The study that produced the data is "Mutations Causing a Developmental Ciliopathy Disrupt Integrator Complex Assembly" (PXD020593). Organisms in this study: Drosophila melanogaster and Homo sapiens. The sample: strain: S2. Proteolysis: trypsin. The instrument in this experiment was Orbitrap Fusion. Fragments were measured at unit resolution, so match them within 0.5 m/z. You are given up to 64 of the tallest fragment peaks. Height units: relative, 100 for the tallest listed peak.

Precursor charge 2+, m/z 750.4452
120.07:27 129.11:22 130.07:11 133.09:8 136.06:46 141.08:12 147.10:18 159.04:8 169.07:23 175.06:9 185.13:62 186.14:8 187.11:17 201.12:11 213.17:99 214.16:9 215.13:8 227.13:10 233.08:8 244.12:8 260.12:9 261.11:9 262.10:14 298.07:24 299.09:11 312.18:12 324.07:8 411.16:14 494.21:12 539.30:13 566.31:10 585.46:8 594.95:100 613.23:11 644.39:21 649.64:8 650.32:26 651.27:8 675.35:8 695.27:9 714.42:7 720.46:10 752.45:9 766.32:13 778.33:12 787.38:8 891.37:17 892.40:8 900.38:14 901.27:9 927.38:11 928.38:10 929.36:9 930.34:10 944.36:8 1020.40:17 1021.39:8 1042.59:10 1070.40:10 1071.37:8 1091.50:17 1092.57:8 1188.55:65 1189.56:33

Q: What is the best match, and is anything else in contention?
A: VIVPAELQGVAYIK
Chance of being right: 99%

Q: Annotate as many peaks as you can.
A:
  129.11 y1-H2O
  136.06 Y immonium
  147.10 y1
  185.13 a2
  213.17 b2
  260.12 y2
  312.18 b3
  494.21 y4
  594.95 y11 2+
  644.39 y12 2+
  650.32 y6
  651.27 y6 isotope
  778.33 y7
  891.37 y8
  892.40 y8 isotope
  1020.40 y9
  1021.39 y9 isotope
  1091.50 y10
  1092.57 y10 isotope
  1188.55 y11
  1189.56 y11 isotope

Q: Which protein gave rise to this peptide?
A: Mediator of RNA polymerase II transcription subunit 17 (MED17, Q9VEC1, Drosophila melanogaster), residues 244 to 257.

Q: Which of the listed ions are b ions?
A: b2 and b3.

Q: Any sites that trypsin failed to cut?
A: Zero missed sites.